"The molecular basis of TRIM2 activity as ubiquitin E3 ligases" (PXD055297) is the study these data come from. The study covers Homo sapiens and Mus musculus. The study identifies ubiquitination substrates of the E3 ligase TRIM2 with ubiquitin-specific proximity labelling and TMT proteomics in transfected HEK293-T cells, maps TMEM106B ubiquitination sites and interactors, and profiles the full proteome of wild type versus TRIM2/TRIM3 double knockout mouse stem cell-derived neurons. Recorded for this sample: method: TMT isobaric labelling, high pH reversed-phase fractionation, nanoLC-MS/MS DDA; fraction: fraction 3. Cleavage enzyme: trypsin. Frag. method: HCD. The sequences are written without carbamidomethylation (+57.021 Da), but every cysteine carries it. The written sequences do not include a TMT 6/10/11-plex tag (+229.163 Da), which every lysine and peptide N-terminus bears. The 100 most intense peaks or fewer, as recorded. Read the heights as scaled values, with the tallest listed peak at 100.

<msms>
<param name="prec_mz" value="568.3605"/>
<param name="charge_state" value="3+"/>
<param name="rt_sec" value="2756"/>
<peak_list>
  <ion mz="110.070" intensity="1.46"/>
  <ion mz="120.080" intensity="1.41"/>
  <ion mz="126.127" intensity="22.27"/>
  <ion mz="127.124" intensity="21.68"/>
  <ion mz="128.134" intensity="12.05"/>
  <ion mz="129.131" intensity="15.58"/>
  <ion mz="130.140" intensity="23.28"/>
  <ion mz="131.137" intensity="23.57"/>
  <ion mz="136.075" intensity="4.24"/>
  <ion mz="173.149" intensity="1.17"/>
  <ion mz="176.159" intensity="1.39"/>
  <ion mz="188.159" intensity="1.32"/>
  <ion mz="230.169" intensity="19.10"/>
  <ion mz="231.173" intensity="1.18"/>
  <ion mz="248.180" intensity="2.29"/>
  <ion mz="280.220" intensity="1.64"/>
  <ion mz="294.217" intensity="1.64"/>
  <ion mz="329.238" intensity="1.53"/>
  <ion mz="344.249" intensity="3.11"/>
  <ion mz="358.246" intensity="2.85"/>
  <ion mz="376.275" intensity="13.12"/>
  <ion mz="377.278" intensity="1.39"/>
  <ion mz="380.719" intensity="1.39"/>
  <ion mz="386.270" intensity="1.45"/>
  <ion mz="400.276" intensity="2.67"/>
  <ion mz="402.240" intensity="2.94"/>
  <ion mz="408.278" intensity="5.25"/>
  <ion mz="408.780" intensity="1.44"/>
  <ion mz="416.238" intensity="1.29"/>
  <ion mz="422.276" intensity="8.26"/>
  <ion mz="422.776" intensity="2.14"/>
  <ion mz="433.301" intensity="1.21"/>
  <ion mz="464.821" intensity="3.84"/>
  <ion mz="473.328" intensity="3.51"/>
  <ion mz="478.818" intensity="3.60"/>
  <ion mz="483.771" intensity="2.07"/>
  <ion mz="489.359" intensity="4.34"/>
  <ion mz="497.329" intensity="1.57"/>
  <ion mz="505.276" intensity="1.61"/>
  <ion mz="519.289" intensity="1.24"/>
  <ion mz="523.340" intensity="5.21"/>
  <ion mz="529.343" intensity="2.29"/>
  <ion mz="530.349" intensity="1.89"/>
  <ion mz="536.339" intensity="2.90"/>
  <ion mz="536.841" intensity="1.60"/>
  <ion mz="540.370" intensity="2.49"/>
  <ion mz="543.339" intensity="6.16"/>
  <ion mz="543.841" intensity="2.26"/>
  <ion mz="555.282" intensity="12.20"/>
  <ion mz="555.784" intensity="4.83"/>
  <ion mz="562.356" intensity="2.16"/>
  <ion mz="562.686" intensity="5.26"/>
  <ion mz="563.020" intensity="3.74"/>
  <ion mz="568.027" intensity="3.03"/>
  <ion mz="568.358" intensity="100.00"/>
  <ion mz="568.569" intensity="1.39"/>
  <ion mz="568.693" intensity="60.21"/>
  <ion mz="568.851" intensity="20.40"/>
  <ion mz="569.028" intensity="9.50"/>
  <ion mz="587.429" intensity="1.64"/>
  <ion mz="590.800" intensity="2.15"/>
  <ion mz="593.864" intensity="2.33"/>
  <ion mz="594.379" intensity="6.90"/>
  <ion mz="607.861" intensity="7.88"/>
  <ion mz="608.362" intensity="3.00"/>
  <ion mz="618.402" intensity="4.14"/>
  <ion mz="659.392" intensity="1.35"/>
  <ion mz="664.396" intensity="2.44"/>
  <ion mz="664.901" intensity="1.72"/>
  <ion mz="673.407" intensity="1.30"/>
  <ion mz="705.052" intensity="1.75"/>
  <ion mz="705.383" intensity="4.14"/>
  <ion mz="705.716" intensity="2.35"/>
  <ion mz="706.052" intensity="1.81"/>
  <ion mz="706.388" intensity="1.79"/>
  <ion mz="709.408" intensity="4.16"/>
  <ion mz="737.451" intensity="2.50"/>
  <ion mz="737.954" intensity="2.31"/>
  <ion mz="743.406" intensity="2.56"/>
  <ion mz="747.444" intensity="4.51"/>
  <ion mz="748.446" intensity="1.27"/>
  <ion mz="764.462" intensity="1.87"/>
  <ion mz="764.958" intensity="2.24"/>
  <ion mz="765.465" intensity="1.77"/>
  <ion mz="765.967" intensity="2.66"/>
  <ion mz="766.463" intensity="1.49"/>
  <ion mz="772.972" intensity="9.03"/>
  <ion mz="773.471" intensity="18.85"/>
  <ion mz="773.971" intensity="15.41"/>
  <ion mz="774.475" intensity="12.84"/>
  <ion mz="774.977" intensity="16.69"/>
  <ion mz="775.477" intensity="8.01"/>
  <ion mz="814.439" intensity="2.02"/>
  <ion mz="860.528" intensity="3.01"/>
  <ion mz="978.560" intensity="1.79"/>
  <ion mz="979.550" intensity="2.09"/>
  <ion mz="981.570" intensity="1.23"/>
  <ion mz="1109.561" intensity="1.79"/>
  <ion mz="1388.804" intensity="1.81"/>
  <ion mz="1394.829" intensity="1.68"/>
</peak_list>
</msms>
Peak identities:
tag reporter	126.127
tag reporter	127.124
tag reporter	128.134
tag reporter	129.131
tag reporter	130.140
tag reporter	131.137
intact tag	230.169
intact tag isotope	231.173
b1 2+	294.217
b2 2+	358.246
y1	376.275
y1 isotope	377.278
b3 2+	422.276
b3 2+ isotope	422.776
b4 2+	478.818
y2	489.359
b5 2+	543.339
b5 2+ isotope	543.841
precursor-H2O 3+	562.356
precursor-NH3 3+	562.686
precursor-NH3 3+ isotope	563.020
precursor 3+	568.358
precursor 3+ isotope	568.693
precursor 3+ 2nd isotope	569.028
b1	587.429
b6 2+	607.861
b6 2+ isotope	608.362
y3	618.402
b7 2+	664.396
b7 2+ isotope	664.901
y4	747.444
y4 isotope	748.446
y5	860.528
Proposed sequence: KQQIEELK
Match confidence: 65%
Other contenders: KQQLEELK [35%]
Neutral mass: 1702.060 Da